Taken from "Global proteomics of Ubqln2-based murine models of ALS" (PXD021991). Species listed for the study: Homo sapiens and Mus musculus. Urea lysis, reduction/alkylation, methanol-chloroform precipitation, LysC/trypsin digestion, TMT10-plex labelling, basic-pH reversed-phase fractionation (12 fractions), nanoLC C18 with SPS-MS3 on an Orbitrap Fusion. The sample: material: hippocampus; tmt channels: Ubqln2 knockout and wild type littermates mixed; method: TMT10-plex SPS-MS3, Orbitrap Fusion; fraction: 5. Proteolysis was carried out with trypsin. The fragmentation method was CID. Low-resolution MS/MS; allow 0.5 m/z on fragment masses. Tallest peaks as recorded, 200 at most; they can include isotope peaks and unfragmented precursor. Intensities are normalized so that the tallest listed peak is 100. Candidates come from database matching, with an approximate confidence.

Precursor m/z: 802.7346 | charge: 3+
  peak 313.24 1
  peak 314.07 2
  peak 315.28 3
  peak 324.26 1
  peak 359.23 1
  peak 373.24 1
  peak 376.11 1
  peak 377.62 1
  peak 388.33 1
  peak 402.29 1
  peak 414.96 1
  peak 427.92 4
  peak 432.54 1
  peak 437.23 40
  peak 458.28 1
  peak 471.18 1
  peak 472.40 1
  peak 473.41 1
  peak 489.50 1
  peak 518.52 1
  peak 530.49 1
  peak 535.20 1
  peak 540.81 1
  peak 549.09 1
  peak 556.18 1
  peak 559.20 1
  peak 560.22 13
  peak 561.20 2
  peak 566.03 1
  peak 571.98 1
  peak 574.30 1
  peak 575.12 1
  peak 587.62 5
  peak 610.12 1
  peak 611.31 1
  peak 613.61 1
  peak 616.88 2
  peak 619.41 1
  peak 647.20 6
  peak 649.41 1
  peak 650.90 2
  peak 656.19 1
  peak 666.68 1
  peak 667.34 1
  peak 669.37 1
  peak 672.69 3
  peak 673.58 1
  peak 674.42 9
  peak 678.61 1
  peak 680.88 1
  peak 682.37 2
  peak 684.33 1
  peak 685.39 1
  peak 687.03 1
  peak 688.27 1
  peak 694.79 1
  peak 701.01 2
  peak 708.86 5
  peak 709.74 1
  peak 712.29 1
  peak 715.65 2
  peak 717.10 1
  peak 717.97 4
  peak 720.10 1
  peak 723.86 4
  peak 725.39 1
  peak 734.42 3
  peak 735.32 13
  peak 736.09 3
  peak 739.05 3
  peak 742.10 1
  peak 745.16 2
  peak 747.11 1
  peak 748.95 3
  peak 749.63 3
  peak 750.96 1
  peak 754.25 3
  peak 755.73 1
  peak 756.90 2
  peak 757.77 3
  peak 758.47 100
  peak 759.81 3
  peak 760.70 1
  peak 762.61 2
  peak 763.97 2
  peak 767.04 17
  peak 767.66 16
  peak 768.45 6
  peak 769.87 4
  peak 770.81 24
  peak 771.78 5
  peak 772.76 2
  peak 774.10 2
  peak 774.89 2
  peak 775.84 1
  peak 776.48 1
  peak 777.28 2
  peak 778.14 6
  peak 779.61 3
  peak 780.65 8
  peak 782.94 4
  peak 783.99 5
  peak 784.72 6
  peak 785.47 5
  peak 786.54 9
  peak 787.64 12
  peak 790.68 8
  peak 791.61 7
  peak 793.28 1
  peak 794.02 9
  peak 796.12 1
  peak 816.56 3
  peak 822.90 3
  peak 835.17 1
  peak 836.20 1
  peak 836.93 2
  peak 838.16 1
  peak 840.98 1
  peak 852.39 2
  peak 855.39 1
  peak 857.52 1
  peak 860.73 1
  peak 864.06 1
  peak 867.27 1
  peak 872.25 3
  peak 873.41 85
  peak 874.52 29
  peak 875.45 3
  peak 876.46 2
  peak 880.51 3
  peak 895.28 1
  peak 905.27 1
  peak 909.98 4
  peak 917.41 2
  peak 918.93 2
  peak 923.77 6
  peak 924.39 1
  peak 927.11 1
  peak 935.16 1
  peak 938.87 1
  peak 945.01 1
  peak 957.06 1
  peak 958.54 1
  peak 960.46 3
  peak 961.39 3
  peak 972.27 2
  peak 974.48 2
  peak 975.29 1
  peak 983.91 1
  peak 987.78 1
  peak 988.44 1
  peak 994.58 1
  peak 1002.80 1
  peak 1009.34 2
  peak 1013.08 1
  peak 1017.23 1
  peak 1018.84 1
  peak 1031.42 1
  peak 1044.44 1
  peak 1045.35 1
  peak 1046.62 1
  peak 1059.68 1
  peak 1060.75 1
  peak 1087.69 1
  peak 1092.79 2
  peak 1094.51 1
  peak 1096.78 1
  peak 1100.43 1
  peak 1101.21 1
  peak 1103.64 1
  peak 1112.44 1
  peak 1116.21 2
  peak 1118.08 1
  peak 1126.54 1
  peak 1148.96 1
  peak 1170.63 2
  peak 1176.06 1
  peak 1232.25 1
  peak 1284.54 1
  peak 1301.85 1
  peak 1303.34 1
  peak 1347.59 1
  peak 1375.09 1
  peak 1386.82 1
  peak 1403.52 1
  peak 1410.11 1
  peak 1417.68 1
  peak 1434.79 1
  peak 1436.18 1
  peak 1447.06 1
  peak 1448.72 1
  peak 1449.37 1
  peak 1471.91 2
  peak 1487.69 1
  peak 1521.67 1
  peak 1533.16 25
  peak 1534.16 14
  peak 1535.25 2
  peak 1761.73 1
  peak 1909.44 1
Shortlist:
1. [TMT6plex]-ENDFPQSGQDSVPESPSK[TMT6plex] (confidence 99%)
PTMs: a TMT 6/10/11-plex tag on the N-terminus and a TMT 6/10/11-plex tag on K18 | Chemical formula: C97[13C]8H162N24[15N]2O38 | Theoretical neutral mass: 2405.1752 Da | Error: +2.8 ppm | Bonds covered: 10 of 17 | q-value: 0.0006 | Protein match: NUAK family SNF1-like kinase 1 (Nuak1, Q641K5) | Species: Mus musculus | Observed mass: 2405.182 Da
Labelled peaks: y6^2 = 437.23, y3 or a3 = 560.22, b9^2 = 616.88, y4 = 647.20, b10^2 = 674.42, b11-H2O^2 = 708.86, b11^2 = 717.97, y12^2 = 723.86, b4 = 735.32, b12-H2O^2 = 758.47, b12^2 = 767.04, y13^2 = 787.64, y6 = 873.41, y6 13C = 874.52, b14^2 = 880.51, y15^2 = 909.98, b15^2 = 923.77, b6 = 960.46